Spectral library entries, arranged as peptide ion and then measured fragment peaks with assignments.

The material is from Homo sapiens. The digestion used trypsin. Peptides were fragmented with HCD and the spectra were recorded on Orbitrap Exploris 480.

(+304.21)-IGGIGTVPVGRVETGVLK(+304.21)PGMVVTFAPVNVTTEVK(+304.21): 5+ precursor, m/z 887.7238
mz=451.320, rel=100, ion=y1
mz=781.485, rel=68, ion=b18(3+)
mz=550.389, rel=62, ion=y2
mz=311.172, rel=41, ion=int PVN
mz=120.081, rel=33, ion=immonium F
mz=881.527, rel=31, ion=y5
mz=1048.954, rel=30, ion=b26(3+)
mz=679.431, rel=29, ion=y3
mz=970.582, rel=27
mz=780.479, rel=26, ion=y4
mz=976.253, rel=21, ion=b24(3+)
mz=230.170, rel=21
mz=169.134, rel=20, ion=int VP-CO
mz=508.342, rel=20
mz=909.547, rel=18, ion=b22(3+)
mz=532.342, rel=18, ion=b3
mz=942.570, rel=18, ion=b23(3+)
mz=305.215, rel=16, ion=whole tag
mz=876.523, rel=15, ion=b21(3+)
mz=197.129, rel=15, ion=int VP
mz=418.299, rel=14, ion=b1
mz=970.249, rel=14
mz=1244.664, rel=13
mz=419.258, rel=13
mz=1016.279, rel=12
mz=1025.273, rel=12, ion=b25(3+)
mz=185.092, rel=12, ion=int TT-H2O
mz=1019.270, rel=11
mz=136.076, rel=11
mz=924.490, rel=11
mz=410.240, rel=11, ion=int PVNV
mz=233.180, rel=9
mz=388.288, rel=9
mz=803.495, rel=9, ion=b6
mz=385.191, rel=8, ion=int PGMV
mz=1615.861, rel=8
mz=796.433, rel=8
mz=637.401, rel=8
mz=885.513, rel=8
mz=186.124, rel=8, ion=int VN-CO
mz=781.152, rel=8
mz=891.487, rel=8
mz=902.564, rel=8, ion=b7
mz=1171.729, rel=8, ion=b18(2+)
mz=203.103, rel=7, ion=int TT
mz=1620.879, rel=7
mz=159.092, rel=7
mz=1254.734, rel=7, ion=y18-NH3(2+)
mz=1094.659, rel=7
mz=214.119, rel=7, ion=int VN
mz=649.820, rel=6
mz=155.082, rel=6, ion=int PG
mz=1039.957, rel=6
mz=867.191, rel=6
mz=720.948, rel=6
mz=678.446, rel=6
mz=1618.876, rel=6
mz=1252.707, rel=6
mz=567.296, rel=6
mz=1614.864, rel=6
mz=169.097, rel=5, ion=int AP
mz=1048.622, rel=5
mz=382.245, rel=5
mz=286.122, rel=5, ion=int PGM
ID confidence: 0.99

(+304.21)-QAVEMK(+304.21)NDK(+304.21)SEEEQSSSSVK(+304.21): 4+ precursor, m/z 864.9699
mz=230.170, rel=100
mz=451.320, rel=90, ion=y1
mz=233.180, rel=52
mz=175.119, rel=47
mz=305.215, rel=39, ion=whole tag
mz=898.516, rel=29, ion=y6
mz=433.272, rel=29, ion=b1
mz=110.071, rel=29
mz=637.422, rel=28, ion=y3
mz=2468.913, rel=28
mz=1574.819, rel=26
mz=550.388, rel=26, ion=y2
mz=603.379, rel=22, ion=b3
mz=724.452, rel=22, ion=y4
mz=832.943, rel=20
mz=112.051, rel=20
mz=811.487, rel=19, ion=y5
mz=226.666, rel=18
mz=504.310, rel=18, ion=b2
mz=463.283, rel=17
mz=152.057, rel=16
mz=136.076, rel=16
mz=732.421, rel=16, ion=b4
mz=1536.296, rel=16
mz=1100.914, rel=16
mz=2116.027, rel=15
mz=1217.629, rel=15
mz=1154.614, rel=15
mz=1099.918, rel=15
mz=323.225, rel=15
mz=833.430, rel=15
mz=232.177, rel=14
mz=173.150, rel=14
mz=1573.827, rel=14
mz=596.278, rel=13
mz=799.462, rel=13
mz=976.516, rel=12
mz=1568.299, rel=12
mz=388.289, rel=12
mz=179.170, rel=12
mz=2388.275, rel=12
mz=763.429, rel=12
mz=720.608, rel=12
mz=1612.655, rel=12
mz=1566.310, rel=12
mz=1569.767, rel=11
mz=1573.302, rel=11
mz=665.998, rel=11
mz=558.699, rel=11
mz=1046.699, rel=11
mz=1286.648, rel=10
mz=562.354, rel=10
mz=175.157, rel=10
mz=329.200, rel=10
mz=790.459, rel=10
mz=658.360, rel=10
mz=1026.573, rel=10, ion=y7
mz=1219.110, rel=10
mz=257.729, rel=10
mz=699.046, rel=10
mz=613.900, rel=10
mz=852.120, rel=10
mz=395.205, rel=10
mz=138.055, rel=9
ID confidence: 0.99

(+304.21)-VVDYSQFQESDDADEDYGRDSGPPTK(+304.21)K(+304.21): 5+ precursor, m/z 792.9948
mz=662.368, rel=100
mz=618.377, rel=61, ion=b3
mz=120.081, rel=57, ion=immonium F
mz=136.076, rel=56, ion=immonium Y
mz=765.413, rel=29
mz=230.170, rel=24
mz=451.320, rel=24, ion=y1
mz=305.215, rel=23, ion=whole tag
mz=404.283, rel=22, ion=b1
mz=781.442, rel=20, ion=b4
mz=996.531, rel=20, ion=b6
mz=533.325, rel=20
mz=418.299, rel=15
mz=110.071, rel=15
mz=634.373, rel=14
mz=175.119, rel=13
mz=503.350, rel=13, ion=b2
mz=388.288, rel=12
mz=868.474, rel=12, ion=b5
mz=850.462, rel=12, ion=b5-H2O
mz=605.352, rel=11, ion=y11(3+)
mz=165.102, rel=11
mz=233.180, rel=11
mz=748.730, rel=10, ion=y15(3+)
mz=216.098, rel=10, ion=int SQ
mz=661.917, rel=9, ion=y7(2+)
mz=276.134, rel=9, ion=int QF
mz=693.393, rel=9
mz=232.177, rel=8
mz=787.071, rel=8, ion=y16(3+)
mz=323.225, rel=7
mz=661.364, rel=7
mz=854.426, rel=7, ion=y18(3+)
mz=152.057, rel=7
mz=538.351, rel=7
mz=425.734, rel=7
mz=978.521, rel=7, ion=b6-H2O
mz=376.287, rel=6, ion=a1
mz=406.261, rel=6
mz=241.081, rel=6
mz=390.302, rel=6
mz=258.108, rel=6, ion=int QE
mz=897.436, rel=5, ion=y19(3+)
mz=776.963, rel=5
mz=825.410, rel=5, ion=y17(3+)
mz=776.710, rel=5
mz=827.455, rel=5
mz=968.048, rel=5
mz=855.094, rel=5
mz=1203.575, rel=5
mz=3853.862, rel=5
mz=434.255, rel=5
mz=771.419, rel=5
mz=259.107, rel=5
mz=112.050, rel=5
mz=348.119, rel=4
mz=617.372, rel=4
mz=112.087, rel=4, ion=immonium R-NH3
mz=1110.079, rel=4
mz=895.473, rel=4
mz=371.137, rel=4
mz=231.112, rel=4
mz=251.102, rel=4, ion=int YS
mz=226.663, rel=4
ID confidence: 0.99

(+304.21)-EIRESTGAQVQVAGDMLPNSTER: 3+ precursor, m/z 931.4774
mz=638.844, rel=100, ion=b9(2+)
mz=703.336, rel=87, ion=y6
mz=947.461, rel=83, ion=y8
mz=175.119, rel=73, ion=y1
mz=752.408, rel=65, ion=b11(2+)
mz=1190.549, rel=63, ion=y11
mz=1289.620, rel=41, ion=y12
mz=624.847, rel=40
mz=688.379, rel=33, ion=b10(2+)
mz=1119.512, rel=32, ion=y10
mz=738.410, rel=28
mz=686.311, rel=27, ion=y6-NH3
mz=1318.654, rel=27
mz=923.986, rel=24
mz=166.966, rel=23
mz=230.170, rel=23
mz=1316.645, rel=21
mz=305.214, rel=19, ion=whole tag
mz=1417.667, rel=19, ion=y13
mz=816.418, rel=18, ion=y7
mz=226.668, rel=18
mz=2469.046, rel=17
mz=1180.091, rel=16, ion=y22(2+)
mz=1276.682, rel=16, ion=b9
mz=1375.749, rel=16, ion=b10
mz=1400.660, rel=15
mz=2115.907, rel=15
mz=212.103, rel=15, ion=int PN
mz=1310.639, rel=14
mz=434.257, rel=14, ion=b1
mz=1516.747, rel=13, ion=y14
mz=574.815, rel=13, ion=b8(2+)
mz=1248.686, rel=13, ion=a9
mz=674.377, rel=12
mz=388.288, rel=12
mz=606.285, rel=12, ion=y5
mz=529.225, rel=12, ion=int PNSTE
mz=2386.914, rel=12
mz=110.071, rel=11
mz=2388.348, rel=11
mz=1131.597, rel=11, ion=b8-NH3
mz=304.162, rel=11, ion=y2
mz=678.871, rel=11
mz=152.057, rel=10
mz=1690.839, rel=10
mz=200.139, rel=10, ion=int QV-CO
mz=801.939, rel=10, ion=b12(2+)
mz=1478.031, rel=9
mz=1348.678, rel=9
mz=2073.531, rel=9
mz=2672.518, rel=9
mz=806.243, rel=9
mz=500.585, rel=9
mz=521.530, rel=9
mz=696.893, rel=9
mz=629.065, rel=9
mz=489.178, rel=9
mz=1046.047, rel=9
mz=1098.168, rel=8
mz=228.134, rel=8, ion=int QV
mz=439.922, rel=8
mz=332.819, rel=8
mz=492.240, rel=8, ion=y4
mz=143.262, rel=8
ID confidence: 0.99